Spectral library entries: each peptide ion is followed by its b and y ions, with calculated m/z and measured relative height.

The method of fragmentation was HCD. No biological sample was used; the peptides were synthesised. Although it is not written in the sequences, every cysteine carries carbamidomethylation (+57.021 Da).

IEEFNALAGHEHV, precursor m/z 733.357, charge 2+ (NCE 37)
243.134 (1.000) = b2+
255.145 (0.590) = y2+
372.177 (0.340) = b3+
384.188 (0.210) = y3+
474.238 (0.030) = y9++
519.245 (0.030) = b4+
521.247 (0.170) = y4+
578.268 (0.390) = y5+
649.305 (0.470) = y6+
704.325 (0.030) = b6+
762.389 (0.250) = y7+
833.426 (0.190) = y8+
947.469 (0.210) = y9+
1094.538 (0.110) = y10+
1223.580 (0.060) = y11+
1352.623 (0.030) = y12+

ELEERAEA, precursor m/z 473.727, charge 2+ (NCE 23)
219.098 (0.060) = y2+
243.134 (0.210) = b2+
290.135 (0.040) = y3+
352.664 (0.110) = y6++
372.177 (0.030) = b3+
409.206 (0.070) = y7++
429.204 (0.070) = b7++
446.236 (0.220) = y4+
575.278 (0.480) = y5+
704.321 (1.000) = y6+
728.357 (0.030) = b6+
817.405 (0.040) = y7+
857.400 (0.040) = b7+

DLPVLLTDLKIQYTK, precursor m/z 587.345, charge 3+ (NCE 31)
147.113 (0.330) = y1+
229.118 (0.210) = b2+
248.160 (0.190) = y2+
326.171 (0.760) = b3+
390.734 (0.130) = y6++
411.224 (0.170) = y3+
425.239 (0.390) = b4+
447.276 (0.670) = y7++
504.790 (0.100) = y8++
538.324 (0.290) = b5+
539.282 (0.190) = y4+
555.314 (0.370) = y9++
611.856 (0.480) = y10++
651.408 (0.160) = b6+
652.366 (0.550) = y5+
668.398 (1.000) = y11++
717.932 (0.660) = y12++
766.458 (0.060) = y13++
780.461 (0.370) = y6+
867.482 (0.180) = b8+
893.545 (0.150) = y7+
1008.572 (0.200) = y8+
1109.620 (0.290) = y9+
1222.704 (0.160) = y10+
1335.788 (0.070) = y11+